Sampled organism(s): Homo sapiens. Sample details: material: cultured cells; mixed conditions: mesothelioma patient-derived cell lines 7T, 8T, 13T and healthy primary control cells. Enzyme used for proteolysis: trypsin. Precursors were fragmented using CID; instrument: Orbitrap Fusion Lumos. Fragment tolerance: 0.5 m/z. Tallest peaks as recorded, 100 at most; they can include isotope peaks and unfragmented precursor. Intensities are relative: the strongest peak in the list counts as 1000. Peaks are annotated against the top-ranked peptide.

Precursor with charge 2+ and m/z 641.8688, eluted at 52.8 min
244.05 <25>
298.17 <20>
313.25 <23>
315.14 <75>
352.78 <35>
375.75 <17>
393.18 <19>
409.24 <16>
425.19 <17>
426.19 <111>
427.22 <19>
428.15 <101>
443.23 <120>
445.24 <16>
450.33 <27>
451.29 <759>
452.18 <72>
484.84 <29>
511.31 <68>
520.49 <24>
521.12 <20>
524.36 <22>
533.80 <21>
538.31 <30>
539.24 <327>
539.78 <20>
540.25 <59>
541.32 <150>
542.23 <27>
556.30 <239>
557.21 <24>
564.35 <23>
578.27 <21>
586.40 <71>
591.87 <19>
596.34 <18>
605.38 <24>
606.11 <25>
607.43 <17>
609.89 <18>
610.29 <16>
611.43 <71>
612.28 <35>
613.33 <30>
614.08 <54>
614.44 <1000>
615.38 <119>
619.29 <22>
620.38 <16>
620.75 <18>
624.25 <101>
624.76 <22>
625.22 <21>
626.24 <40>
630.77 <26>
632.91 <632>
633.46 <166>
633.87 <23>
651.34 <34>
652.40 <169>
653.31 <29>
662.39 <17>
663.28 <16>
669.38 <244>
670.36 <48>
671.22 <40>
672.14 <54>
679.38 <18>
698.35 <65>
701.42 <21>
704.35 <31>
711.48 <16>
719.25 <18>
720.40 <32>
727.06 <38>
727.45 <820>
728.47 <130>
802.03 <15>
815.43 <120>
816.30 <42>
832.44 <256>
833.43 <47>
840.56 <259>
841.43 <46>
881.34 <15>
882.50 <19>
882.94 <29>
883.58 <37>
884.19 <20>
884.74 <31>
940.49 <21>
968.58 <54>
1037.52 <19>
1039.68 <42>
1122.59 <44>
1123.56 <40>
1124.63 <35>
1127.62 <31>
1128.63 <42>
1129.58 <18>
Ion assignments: {"451.29": "y1+ +K(tmtpro)", "614.44": "y2+ +Y", "727.45": "y3+ +L", "840.56": "y4+ +I", "968.58": "y5+ +Q", "484.84": "y5++", "1039.68": "y6+ +A", "244.05": "b2+ +QD", "315.14": "b3+ +A", "443.23": "b4+ +Q", "556.30": "b5+ +I", "669.38": "b6+ +L", "832.44": "b7+ +Y", "298.17": "b3-NH3+", "426.19": "b4-NH3+", "538.31": "b5-H2O+", "539.24": "b5-NH3+", "651.34": "b6-H2O+", "652.40": "b6-NH3+", "815.43": "b7-NH3+", "632.91": "precursor-H2O++", "427.22": "b4-NH3+ isotope", "452.18": "y1+ isotope", "557.21": "b5+ isotope", "615.38": "y2+ isotope", "653.31": "b6-NH3+ isotope", "670.36": "b6+ isotope", "728.47": "y3+ isotope", "816.30": "b7-NH3+ isotope", "833.43": "b7+ isotope", "841.43": "y4+ isotope"}
Possible identities:
1. QDAQILYK(tmtpro) - 0.99
Calculated monoisotopic mass: 1281.7253 Da
Mass error: -1.8 ppm
Share of listed intensity explained: 72%
Bonds covered: 6 of 7
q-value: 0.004
Source protein: Annexin A3 (ANXA3, P12429)
Residues: 177-184
Residues the ladder does not order: Q1-D2